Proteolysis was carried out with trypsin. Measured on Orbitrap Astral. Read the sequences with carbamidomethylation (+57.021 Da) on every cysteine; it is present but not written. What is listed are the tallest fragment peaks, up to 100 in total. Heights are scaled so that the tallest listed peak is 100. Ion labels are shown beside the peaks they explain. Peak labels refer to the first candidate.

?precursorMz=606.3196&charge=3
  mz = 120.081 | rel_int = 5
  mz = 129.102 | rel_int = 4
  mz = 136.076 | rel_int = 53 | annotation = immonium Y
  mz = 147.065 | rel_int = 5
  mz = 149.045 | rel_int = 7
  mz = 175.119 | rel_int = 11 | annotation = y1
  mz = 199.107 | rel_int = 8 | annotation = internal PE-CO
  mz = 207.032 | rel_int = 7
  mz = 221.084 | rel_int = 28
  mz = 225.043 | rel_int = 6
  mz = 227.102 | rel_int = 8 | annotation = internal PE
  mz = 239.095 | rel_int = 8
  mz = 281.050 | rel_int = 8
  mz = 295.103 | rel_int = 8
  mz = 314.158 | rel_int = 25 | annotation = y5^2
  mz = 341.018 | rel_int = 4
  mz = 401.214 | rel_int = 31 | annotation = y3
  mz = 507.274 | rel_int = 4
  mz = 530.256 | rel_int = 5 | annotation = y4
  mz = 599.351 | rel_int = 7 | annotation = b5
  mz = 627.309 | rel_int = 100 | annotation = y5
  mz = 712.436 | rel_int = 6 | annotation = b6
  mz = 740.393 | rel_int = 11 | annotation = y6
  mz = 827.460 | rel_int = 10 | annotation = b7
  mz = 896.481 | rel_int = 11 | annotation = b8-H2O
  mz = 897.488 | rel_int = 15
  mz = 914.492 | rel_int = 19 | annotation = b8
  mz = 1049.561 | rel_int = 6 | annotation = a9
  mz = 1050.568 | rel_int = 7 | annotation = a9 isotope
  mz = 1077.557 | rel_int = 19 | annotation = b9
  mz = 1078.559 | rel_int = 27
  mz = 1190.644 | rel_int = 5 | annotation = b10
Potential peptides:
- RLVETLDSYIPEPER | firm, 99%
Elemental formula: C80H129N21O27; Precursor mass error: +0.2 ppm; Residues whose order the peaks leave open: R1-T5, P13-E14